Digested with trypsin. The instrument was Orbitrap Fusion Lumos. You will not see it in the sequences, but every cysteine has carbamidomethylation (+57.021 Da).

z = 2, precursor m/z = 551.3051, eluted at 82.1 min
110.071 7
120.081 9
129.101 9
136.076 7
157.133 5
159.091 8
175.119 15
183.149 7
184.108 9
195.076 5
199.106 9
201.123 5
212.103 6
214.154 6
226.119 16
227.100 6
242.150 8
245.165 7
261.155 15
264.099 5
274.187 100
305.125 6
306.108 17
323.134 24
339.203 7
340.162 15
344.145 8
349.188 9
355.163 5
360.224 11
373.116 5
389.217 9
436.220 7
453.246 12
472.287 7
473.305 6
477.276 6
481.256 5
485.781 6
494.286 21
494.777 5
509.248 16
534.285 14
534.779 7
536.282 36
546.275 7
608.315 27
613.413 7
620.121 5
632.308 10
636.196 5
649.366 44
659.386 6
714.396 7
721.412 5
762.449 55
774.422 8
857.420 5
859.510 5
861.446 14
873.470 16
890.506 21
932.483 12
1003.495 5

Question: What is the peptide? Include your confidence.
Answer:
1) NPQLIFDVR	99%

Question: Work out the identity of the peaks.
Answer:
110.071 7 none
120.081 9 imm. F
129.101 9 none
136.076 7 none
157.133 5 none
159.091 8 none
175.119 15 y1
183.149 7 none
184.108 9 a2
195.076 5 b2-NH3
199.106 9 none
201.123 5 none
212.103 6 b2
214.154 6 internal QL-CO
226.119 16 internal PQ
227.100 6 none
242.150 8 internal QL
245.165 7 none
261.155 15 none
264.099 5 none
274.187 100 y2
305.125 6 none
306.108 17 none
323.134 24 b3-NH3
339.203 7 internal PQL
340.162 15 b3
344.145 8 none
349.188 9 none
355.163 5 none
360.224 11 none
373.116 5 none
389.217 9 y3
436.220 7 b4-NH3
453.246 12 b4
472.287 7 none
473.305 6 none
477.276 6 none
481.256 5 none
485.781 6 none
494.286 21 y8++
494.777 5 none
509.248 16 none
534.285 14 none
534.779 7 none
536.282 36 y4
546.275 7 none
608.315 27 none
613.413 7 none
620.121 5 none
632.308 10 none
636.196 5 none
649.366 44 y5
659.386 6 none
714.396 7 none
721.412 5 none
762.449 55 y6
774.422 8 none
857.420 5 none
859.510 5 none
861.446 14 none
873.470 16 none
890.506 21 y7
932.483 12 none
1003.495 5 none

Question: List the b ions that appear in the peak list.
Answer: b2, b3 and b4.